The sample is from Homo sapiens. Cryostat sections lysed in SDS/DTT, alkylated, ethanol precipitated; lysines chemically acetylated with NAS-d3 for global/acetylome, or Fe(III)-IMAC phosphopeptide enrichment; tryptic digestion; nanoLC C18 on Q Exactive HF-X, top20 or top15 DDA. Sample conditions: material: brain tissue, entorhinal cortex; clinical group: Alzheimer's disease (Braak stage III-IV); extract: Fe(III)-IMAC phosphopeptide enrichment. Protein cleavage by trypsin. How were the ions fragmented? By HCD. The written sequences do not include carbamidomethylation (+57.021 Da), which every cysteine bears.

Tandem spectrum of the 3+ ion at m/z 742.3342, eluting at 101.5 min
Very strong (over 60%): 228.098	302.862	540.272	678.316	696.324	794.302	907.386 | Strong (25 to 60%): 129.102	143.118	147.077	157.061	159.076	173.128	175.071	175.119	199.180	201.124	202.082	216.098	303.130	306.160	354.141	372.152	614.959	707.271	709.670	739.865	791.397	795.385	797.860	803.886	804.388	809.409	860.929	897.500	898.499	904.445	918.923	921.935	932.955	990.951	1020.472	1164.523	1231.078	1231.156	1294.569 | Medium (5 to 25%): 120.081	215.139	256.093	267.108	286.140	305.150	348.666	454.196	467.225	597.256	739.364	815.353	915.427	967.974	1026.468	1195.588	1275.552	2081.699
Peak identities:
y1: 175.119
y2: 306.160
y4: 540.272
y5: 707.271
y5++: 354.141
y6: 794.302
y7: 907.386
y7++: 454.196
y8: 1020.472
y10: 1164.523
b2: 175.071
b4: 303.130
y5-H3PO4++: 305.150
y6-H3PO4: 696.324
y6-H3PO4++: 348.666
y7-H3PO4: 809.409
y11-H3PO4: 1195.588
y11-H2O: 1275.552
b2-H2O: 157.061
b3-H2O: 228.098
b5-H2O: 372.152
b9-H2O: 815.353
a2: 147.077
precursor-H3PO4+++: 709.670
int SA: 159.076
int SL-CO: 173.128
int SL: 201.124
int SN: 202.082
int SAG: 216.098
int VEG: 286.140
Potential peptides:
#1 SSAGSLESNVEGSIISS(ph)PHMR, 99%
Molecular formula: C87H146N27O37PS
Calculated monoisotopic mass: 2223.9831 Da
Bonds covered: 10 of 20
Source protein: Isoform 3 of IQ motif and SEC7 domain-containing protein 1 (IQSEC1, Q6DN90-3)
Residues: 925-945